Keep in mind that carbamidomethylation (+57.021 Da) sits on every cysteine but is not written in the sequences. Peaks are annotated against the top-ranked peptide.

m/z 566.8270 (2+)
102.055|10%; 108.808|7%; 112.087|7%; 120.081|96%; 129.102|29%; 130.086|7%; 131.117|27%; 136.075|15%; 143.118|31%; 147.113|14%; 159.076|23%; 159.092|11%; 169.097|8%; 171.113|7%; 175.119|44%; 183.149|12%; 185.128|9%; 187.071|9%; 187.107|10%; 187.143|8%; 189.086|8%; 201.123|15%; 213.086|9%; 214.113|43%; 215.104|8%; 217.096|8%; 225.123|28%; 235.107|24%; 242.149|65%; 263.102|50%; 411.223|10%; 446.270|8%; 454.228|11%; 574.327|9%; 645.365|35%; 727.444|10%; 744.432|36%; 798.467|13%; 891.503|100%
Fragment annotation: 175.119 -> y1 +R; 446.270 -> y4 +GLT; 574.327 -> y5 +Q; 645.365 -> y6 +A; 744.432 -> y7 +V; 891.503 -> y8 +F; 242.149 -> b2 +LQ; 225.123 -> b2-NH3; 143.118 -> internal VA-CO; 171.113 -> internal VA; 112.087 -> imm. R-NH3; 120.081 -> imm. F
Best match: LQFVAQGLTR
Assignment confidence: very strong, 99%
PTMs: none | Formula: C51H85N15O14 | Precursor error: -0.5 ppm | Intensity explained: 53% | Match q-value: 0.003 | Measured neutral mass: 1131.639 Da

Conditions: Peptides were produced with trypsin as the protease. For these measurements the instrument was Q Exactive HF.